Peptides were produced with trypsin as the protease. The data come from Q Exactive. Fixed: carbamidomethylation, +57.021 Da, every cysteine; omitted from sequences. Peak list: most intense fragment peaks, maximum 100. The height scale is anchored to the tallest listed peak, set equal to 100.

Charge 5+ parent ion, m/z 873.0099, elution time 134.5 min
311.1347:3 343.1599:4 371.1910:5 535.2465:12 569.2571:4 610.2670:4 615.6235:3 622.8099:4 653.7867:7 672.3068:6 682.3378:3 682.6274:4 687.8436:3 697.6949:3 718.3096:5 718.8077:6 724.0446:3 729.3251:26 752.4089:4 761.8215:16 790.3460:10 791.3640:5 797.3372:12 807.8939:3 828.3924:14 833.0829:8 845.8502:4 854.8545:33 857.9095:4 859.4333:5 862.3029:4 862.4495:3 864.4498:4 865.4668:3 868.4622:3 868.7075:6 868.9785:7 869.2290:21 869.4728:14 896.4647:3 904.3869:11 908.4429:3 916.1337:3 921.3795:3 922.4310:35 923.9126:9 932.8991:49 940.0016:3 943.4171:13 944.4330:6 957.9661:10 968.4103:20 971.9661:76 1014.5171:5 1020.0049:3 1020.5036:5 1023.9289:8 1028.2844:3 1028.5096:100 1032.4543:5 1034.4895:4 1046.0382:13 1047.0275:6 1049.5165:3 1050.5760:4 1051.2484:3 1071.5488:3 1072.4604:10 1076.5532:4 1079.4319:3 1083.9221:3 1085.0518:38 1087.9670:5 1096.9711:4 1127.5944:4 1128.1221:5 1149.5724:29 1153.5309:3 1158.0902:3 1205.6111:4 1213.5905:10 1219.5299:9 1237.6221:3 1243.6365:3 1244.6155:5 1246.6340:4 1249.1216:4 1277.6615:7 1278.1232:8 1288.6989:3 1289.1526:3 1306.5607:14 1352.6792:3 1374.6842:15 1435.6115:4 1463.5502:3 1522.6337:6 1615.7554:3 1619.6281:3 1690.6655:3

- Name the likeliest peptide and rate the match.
  VYDVTRFLNEHPGGEEVLLEQAGVDASESFEDVGHSSDAR
Confidence: 99%

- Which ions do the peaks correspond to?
  * 343.1599 = AGVD internal
* 371.1910 = LEQ internal
* 535.2465 = y5
* 569.2571 = PGGEEV internal
* 610.2670 = y11²⁺
* 653.7867 = y12²⁺
* 672.3068 = y6
* 687.8436 = b11²⁺
* 718.3096 = y13²⁺
* 718.8077 = y13²⁺ iso1
* 729.3251 = y7
* 761.8215 = y14²⁺
* 797.3372 = y15²⁺
* 828.3924 = y8
* 833.0829 = b22³⁺
* 845.8502 = y16-H2O²⁺
* 854.8545 = y16²⁺
* 857.9095 = b15²⁺
* 904.3869 = y17²⁺
* 922.4310 = b16²⁺
* 932.8991 = y18²⁺
* 943.4171 = y9
* 968.4103 = y19²⁺
* 971.9661 = b17²⁺
* 1020.0049 = b18-NH3²⁺
* 1020.5036 = b18-NH3²⁺ iso1
* 1023.9289 = y20-NH3²⁺
* 1028.5096 = b18²⁺
* 1032.4543 = y20²⁺
* 1072.4604 = y10
* 1085.0518 = b19²⁺
* 1087.9670 = y21-H2O²⁺
* 1096.9711 = y21²⁺
* 1149.5724 = b20²⁺
* 1213.5905 = b21²⁺
* 1219.5299 = y11
* 1237.6221 = b10
* 1249.1216 = b22²⁺
* 1306.5607 = y12
* 1374.6842 = b11
* 1435.6115 = y13
* 1522.6337 = y14

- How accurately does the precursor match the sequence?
  The calculated value is m/z 873.0104, and the resulting error is -0.6 ppm.

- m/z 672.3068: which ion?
  m/z 672.3068: y6, the last 6 residues (HSSDAR), charge 1+.